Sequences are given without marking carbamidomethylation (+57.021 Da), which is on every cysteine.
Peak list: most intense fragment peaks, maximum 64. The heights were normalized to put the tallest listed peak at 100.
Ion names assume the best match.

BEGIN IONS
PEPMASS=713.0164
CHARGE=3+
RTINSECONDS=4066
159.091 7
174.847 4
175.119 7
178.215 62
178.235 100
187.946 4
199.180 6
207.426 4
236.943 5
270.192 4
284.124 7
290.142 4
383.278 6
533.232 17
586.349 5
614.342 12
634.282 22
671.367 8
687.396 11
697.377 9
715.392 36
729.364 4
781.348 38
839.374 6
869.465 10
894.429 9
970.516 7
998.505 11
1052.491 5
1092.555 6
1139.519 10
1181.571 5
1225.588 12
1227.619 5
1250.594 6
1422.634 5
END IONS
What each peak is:
- y1, 175.119
- y2, 290.142
- y5, 533.232
- y6, 634.282
- y7, 781.348
- y8, 894.429
- y10, 1052.491
- y11, 1139.519
- y14, 1422.634
- b2, 270.192
- b3, 383.278
- b5, 614.342
- b6, 715.392
- b8, 869.465
- b9, 998.505
- b6-H2O, 697.377
- b12-H2O, 1225.588
- a5, 586.349
- a6, 687.396
- a9, 970.516
- int. PGE, 284.124
Likeliest peptide: RILCATPGESGTLFTGGEDR (secure)
Molecular formula: C89H145N27O32S
Share of listed intensity explained: 51%
Neutral mass: 2136.027 Da

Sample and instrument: The sample under study is from Arabidopsis thaliana. Conditions of this sample: strain: Col-0; method: IP-MS, 140 min gradient, Orbitrap. Proteolytic enzyme: trypsin. Acquired with HCD fragmentation.